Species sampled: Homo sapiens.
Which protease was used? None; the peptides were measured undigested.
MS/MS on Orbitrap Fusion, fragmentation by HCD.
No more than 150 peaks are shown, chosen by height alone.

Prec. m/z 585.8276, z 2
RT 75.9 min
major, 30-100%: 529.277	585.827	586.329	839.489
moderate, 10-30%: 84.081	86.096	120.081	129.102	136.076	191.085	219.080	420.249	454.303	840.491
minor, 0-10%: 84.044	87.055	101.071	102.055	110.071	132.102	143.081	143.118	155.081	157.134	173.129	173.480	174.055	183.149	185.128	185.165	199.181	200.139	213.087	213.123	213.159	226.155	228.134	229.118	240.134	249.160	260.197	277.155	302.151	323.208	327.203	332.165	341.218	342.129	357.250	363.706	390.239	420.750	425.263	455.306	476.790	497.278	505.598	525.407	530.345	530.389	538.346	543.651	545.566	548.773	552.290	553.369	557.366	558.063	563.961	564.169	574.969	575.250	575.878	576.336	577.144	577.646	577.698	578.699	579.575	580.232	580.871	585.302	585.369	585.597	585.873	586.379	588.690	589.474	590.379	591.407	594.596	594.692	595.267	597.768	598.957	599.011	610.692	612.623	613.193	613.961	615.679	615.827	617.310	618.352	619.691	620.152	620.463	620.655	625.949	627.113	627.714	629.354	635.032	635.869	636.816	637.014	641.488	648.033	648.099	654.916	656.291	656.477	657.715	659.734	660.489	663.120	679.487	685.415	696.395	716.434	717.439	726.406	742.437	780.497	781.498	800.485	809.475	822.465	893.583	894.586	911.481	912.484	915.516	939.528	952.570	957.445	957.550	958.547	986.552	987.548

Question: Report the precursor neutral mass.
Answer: 1169.641 Da, found by subtracting 1.00728 from the m/z and multiplying the difference by 2.

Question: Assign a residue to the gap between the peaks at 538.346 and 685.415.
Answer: A difference of 147.069 is observed; it matches phenylalanine (F), residue mass 147.068.

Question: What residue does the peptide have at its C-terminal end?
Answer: Leucine or isoleucine (L/I)

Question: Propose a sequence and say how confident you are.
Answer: SMLPGFLHRL 0.99

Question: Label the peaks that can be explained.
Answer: immonium L/I 86.096, immonium H 110.071, immonium F 120.081, y1 132.102, a2 191.085, b2 219.080, int(PGF) 302.151, b3 332.165, y7 2+ 420.249, y7 2+ isotope 420.750, y3 425.263, y8 2+ 476.790, y4 538.346, int(PGFLH) 552.290, p 2+ 585.827, p 2+ isotope 586.329, y5 685.415, y6 742.437, y7-NH3 822.465, y7 839.489, y7 isotope 840.491, y8 952.570
Probable co-eluting peptide: ALADLQEAVKL [z=2] - b2 185.128, y2 260.197, y7 800.485, b9 911.481, y8 915.516, y9 986.552